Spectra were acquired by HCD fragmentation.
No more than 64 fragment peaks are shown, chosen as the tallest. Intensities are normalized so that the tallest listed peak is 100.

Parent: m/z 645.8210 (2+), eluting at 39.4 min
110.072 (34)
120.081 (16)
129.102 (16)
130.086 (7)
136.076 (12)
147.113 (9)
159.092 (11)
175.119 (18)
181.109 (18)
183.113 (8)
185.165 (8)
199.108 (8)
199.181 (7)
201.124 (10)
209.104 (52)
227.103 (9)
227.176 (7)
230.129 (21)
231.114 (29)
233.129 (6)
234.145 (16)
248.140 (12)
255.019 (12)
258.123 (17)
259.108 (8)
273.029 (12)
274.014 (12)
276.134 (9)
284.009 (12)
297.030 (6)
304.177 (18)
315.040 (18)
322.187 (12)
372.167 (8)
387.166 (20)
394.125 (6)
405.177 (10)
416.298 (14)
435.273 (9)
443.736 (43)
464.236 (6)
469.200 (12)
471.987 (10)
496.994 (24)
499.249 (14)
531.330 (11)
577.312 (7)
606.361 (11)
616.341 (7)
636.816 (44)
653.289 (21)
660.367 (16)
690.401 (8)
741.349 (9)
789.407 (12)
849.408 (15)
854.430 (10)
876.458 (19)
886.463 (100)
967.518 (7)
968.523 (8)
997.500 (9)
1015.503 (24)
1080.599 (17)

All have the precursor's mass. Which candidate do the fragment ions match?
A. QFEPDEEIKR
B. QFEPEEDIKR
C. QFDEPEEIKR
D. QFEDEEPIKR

Selected: B, QFEPEEDIKR. The b and y ion matches total 8 for A, 10 for B, 4 for C and 7 for D.

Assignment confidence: 99%
Marked peaks: immonium F at 120.081; y1 at 175.119; a2 at 248.140; b2-H2O at 258.123; b2-NH3 at 259.108; b2 at 276.134; b3-H2O at 387.166; b3 at 405.177; y3 at 416.298; y7(2+) at 443.736; y8-H2O(2+) at 499.249; y4 at 531.330; prec-H2O(2+) at 636.816; y5 at 660.367; y6 at 789.407; y7 at 886.463; y8-H2O at 997.500; y8 at 1015.503